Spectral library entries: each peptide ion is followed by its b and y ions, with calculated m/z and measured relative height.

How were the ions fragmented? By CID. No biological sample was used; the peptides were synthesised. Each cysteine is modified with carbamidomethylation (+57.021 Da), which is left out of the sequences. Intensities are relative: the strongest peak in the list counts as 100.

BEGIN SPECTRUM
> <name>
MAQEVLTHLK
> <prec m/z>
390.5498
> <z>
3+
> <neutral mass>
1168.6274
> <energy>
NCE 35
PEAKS
147.113 (2)[y1]  203.085 (11)[b2]  249.655 (3)[y4++]  260.197 (3)[y2]  306.197 (7)[y5++]  331.143 (2)[b3]  355.732 (8)[y6++]  397.256 (2)[y3]
420.253 (4)[y7++]  455.726 (2)[b8++]  460.186 (13)[b4]  484.282 (38)[y8++]  498.303 (19)[y4]  512.268 (2)[b9++]  519.801 (100)[y9++]  559.254 (9)[b5]
611.388 (15)[y5]  710.456 (3)[y6]  839.499 (4)[y7]
END SPECTRUM

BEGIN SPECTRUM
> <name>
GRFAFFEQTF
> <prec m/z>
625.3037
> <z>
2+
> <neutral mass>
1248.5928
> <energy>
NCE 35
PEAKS
267.134 (15)[y2]  361.198 (2)[b3]  395.193 (7)[y3]  432.235 (10)[b4]  492.240 (7)[b8++]  524.235 (12)[y4]  542.764 (100)[b9++]  579.304 (24)[b5]
596.793 (17)[y9++]  671.304 (14)[y5]  726.372 (24)[b6]  818.372 (6)[y6]  855.415 (23)[b7]  889.409 (1)[y7]  983.473 (37)[b8]  1036.477 (7)[y8]
1084.521 (12)[b9]
END SPECTRUM

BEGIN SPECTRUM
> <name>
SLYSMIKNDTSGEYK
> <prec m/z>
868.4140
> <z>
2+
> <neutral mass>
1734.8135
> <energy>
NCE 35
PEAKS
310.176 (1)[y2]  364.187 (9)[b3]  400.177 (1)[y7++]  439.219 (4)[y3]  451.219 (5)[b4]  457.199 (2)[y8++]  469.244 (2)[b8++]  496.240 (5)[y4]
521.246 (3)[y9++]  526.758 (2)[b9++]  577.788 (7)[y10++]  582.259 (7)[b5]  583.272 (4)[y5]  620.798 (3)[b11++]  643.308 (11)[y11++]  649.308 (4)[b12++]
684.320 (6)[y6]  686.824 (46)[y12++]  695.343 (26)[b6]  713.830 (10)[b13++]  768.356 (100)[y13++]  795.361 (12)[b14++]  799.347 (2)[y7]  823.438 (6)[b7]
824.898 (11)[y14++]  913.390 (4)[y8]  1041.485 (95)[y9]  1052.508 (4)[b9]  1154.569 (66)[y10]  1285.609 (19)[y11]  1372.641 (29)[y12]  1535.705 (9)[y13]
1589.715 (4)[b14]
END SPECTRUM

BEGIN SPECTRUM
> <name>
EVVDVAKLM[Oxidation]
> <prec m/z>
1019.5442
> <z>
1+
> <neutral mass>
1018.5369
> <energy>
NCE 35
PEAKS
407.232 (12)[y3]  443.214 (16)[b4]  478.269 (18)[y4]  542.282 (13)[b5]  577.338 (16)[y5]  613.319 (19)[b6]  692.365 (7)[y6]  741.414 (11)[b7]
791.433 (4)[y7]  854.498 (100)[b8]  890.502 (2)[y8]
END SPECTRUM

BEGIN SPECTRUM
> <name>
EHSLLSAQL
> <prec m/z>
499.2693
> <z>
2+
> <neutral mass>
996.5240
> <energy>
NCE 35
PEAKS
260.160 (15)[y2]  267.109 (1)[b2]  331.198 (10)[y3]  369.693 (17)[b7++]  418.230 (24)[y4]  433.722 (100)[b8++]  434.748 (3)[y8++]  467.225 (5)[b4]
531.314 (4)[y5]  580.309 (39)[b5]  667.341 (19)[b6]  731.430 (1)[y7]  738.378 (23)[b7]  866.437 (36)[b8]
END SPECTRUM

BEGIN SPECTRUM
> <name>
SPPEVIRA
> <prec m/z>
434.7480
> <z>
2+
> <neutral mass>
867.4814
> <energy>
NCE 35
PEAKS
185.092 (27)[b2]  246.156 (3)[y2]  282.145 (2)[b3]  342.706 (70)[y6++]  359.240 (5)[y3]  390.224 (22)[b7++]  391.232 (23)[y7++]  411.187 (4)[b4]
458.309 (5)[y4]  510.256 (3)[b5]  587.351 (6)[y5]  623.340 (2)[b6]  684.404 (100)[y6]
END SPECTRUM

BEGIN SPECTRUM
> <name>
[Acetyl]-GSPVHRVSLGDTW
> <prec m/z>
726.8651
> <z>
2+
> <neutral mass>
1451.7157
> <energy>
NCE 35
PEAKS
284.124 (3)[b3]  306.145 (11)[y2]  383.193 (3)[b4]  388.214 (2)[b7++]  421.172 (1)[y3]  431.730 (8)[b8++]  467.243 (1)[y8++]  478.193 (3)[y4]
488.272 (6)[b9++]  516.783 (8)[b10++]  520.251 (10)[b5]  535.773 (8)[y9++]  574.296 (100)[b11++]  585.307 (1)[y10++]  591.277 (10)[y5]  624.820 (61)[b12++]
633.833 (24)[y11++]  676.353 (17)[b6]  677.349 (12)[y12++]  678.309 (12)[y6]  775.421 (26)[b7]  777.378 (5)[y7]  862.453 (17)[b8]  933.479 (19)[y8]
975.537 (30)[b9]  1032.558 (10)[b10]  1070.538 (13)[y9]  1147.585 (20)[b11]  1169.606 (2)[y10]  1248.633 (3)[b12]  1266.659 (2)[y11]
END SPECTRUM

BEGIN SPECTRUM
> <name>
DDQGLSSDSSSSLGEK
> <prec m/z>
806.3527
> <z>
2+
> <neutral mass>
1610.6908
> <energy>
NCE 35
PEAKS
333.177 (9)[y3]  359.120 (3)[b3]  397.698 (3)[y8++]  416.141 (7)[b4]  446.261 (3)[y4]  529.225 (20)[b5]  533.293 (7)[y5]  598.786 (7)[y12++]
616.257 (9)[b6]  620.325 (10)[y6]  691.326 (20)[y14++]  703.289 (4)[b7]  707.357 (11)[y7]  748.839 (2)[y15++]  794.389 (19)[y8]  818.316 (3)[b8]
905.348 (4)[b9]  909.416 (21)[y9]  992.380 (3)[b10]  996.448 (42)[y10]  1079.412 (2)[b11]  1083.480 (100)[y11]  1166.444 (2)[b12]  1196.564 (9)[y12]
1253.586 (20)[y13]  1279.528 (6)[b13]  1336.550 (1)[b14]  1465.593 (5)[b15]
END SPECTRUM